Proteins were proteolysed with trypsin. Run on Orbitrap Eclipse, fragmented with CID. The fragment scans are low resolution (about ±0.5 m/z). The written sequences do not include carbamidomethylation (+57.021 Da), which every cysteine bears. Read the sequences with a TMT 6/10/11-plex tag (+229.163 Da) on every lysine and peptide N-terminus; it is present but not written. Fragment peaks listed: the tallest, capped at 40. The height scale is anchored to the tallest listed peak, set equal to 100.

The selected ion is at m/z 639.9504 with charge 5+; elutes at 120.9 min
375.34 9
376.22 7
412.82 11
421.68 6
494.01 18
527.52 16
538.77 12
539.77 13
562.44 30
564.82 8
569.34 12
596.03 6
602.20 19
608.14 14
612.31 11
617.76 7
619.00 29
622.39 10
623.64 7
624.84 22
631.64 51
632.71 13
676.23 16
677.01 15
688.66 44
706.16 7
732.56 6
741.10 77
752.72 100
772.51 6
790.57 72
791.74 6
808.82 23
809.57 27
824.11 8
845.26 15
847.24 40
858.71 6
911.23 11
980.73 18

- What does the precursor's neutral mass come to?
  3194.716 Da, the result of (m/z minus 1.00728) times 5.

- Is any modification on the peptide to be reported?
  No, none.

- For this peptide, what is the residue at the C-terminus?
  K (lysine).

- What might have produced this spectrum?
  GYRDAQVGWIQIVEDLHERVPEK (99%)

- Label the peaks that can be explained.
  752.72 [b(11)^2], 741.10 [y(10)^2], 790.57 [y(11)^2], 631.64 [b(9)^2], 688.66 [b(10)^2], 847.24 [y(12)^2], 562.44 [y(7)^2], 619.00 [y(8)^2], 808.82 [b(12)^2], 602.20 [y(3)], 494.01 [y(6)^2], 980.73 [b(15)^2], 527.52 [y(11)^3], 538.77 [b(8)^2], 911.23 [y(13)^2], 858.71 [b(13)^2]

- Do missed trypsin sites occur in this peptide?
  The enzyme failed to cut after R3 and R19, giving a count of 2.

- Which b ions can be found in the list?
  b8, b9, b10, b11, b12, b13 and b15.

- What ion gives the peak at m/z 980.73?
  At m/z 980.73: b(15)^2, corresponding to the first 15 residues (GYRDAQVGWIQIVED), charge 2+.

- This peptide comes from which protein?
  Rab3 GTPase-activating protein non-catalytic subunit (Rab3gap2, Q8BMG7), residues 422 to 444.